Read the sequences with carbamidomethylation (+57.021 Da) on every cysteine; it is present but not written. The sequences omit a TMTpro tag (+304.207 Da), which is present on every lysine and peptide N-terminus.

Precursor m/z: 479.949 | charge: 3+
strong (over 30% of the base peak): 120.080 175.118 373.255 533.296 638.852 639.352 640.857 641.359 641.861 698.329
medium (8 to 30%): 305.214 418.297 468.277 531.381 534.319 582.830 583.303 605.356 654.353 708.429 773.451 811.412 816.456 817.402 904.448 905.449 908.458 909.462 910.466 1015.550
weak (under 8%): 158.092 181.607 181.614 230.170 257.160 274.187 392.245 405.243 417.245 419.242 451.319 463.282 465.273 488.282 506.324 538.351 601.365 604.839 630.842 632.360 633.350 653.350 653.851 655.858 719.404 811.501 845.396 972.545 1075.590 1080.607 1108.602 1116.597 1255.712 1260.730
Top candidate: TGAAPIIDVVR, carrying a sodium ion in place of a proton (+21.982 Da) at an undetermined site
Estimated probability: 0.90
Could also be: none in contention
Source protein: Large ribosomal subunit protein uL15 (RPL27A, P46776)
Location: 95-105
Organism: Homo sapiens
Peak labels: 175.118 (y1), 373.255 (y3), 534.319 (b3), 816.456 (y7-NH3), 605.356 (b4), 305.214 (intact tag), 1015.550 (y10-NH3), 488.282 (y9++), 158.092 (y1-NH3), 463.282 (b2), 274.187 (y2), 417.245 (y7++), 257.160 (y2-NH3), 506.324 (a3), 719.404 (y6-NH3)

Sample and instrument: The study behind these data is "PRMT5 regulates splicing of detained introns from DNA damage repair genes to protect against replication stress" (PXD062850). organism=Homo sapiens. Sample details: material: Merkel cell carcinoma cells. The protease here was trypsin. Spectra were acquired by HCD fragmentation; the instrument was Orbitrap Eclipse.